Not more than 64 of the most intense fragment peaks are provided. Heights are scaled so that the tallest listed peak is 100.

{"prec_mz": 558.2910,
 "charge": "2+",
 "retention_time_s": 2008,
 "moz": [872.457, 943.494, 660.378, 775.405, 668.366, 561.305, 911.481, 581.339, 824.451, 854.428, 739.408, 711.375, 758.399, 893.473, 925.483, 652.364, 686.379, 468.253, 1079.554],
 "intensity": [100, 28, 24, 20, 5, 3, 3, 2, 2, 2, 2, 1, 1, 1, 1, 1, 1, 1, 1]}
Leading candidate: ATAPDVRISW, near certain, 99%
Modified residues: none | Formula: C50H78N14O15 | Calculated monoisotopic mass: 1114.5771 Da | Error: -8.7 ppm | Intensity explained: 96% | Backbone bonds with an ion: 8 of 9 | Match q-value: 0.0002 | Protein match: Paired immunoglobulin-like type 2 receptor alpha (PILRA, Q9UKJ1) | Residues: 62-71 | Organism: Homo sapiens | Neutral mass: 1114.567 Da | Order not fixed by the main ion series: A1-T2
Interpreted peaks:
* 872.457 = y7
* 943.494 = y8
* 660.378 = y5
* 775.405 = y6
* 668.366 = int(PDVRIS)
* 561.305 = y4
* 911.481 = b9
* 581.339 = int(PDVRI)
* 824.451 = b8
* 711.375 = b7
* 893.473 = b9-H2O
* 925.483 = y8-H2O
* 468.253 = int(PDVR)

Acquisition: Sample origin: Homo sapiens. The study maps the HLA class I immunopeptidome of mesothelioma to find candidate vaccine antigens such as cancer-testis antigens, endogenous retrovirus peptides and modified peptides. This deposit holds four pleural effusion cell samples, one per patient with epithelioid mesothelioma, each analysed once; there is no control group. The sample: material: pleural effusion cells; clinical group: epithelioid malignant pleural mesothelioma; extract: HLA class I peptides (W6/32 immunoprecipitation). Protease: none. Data were collected on Bruker Daltonics timsTOF series.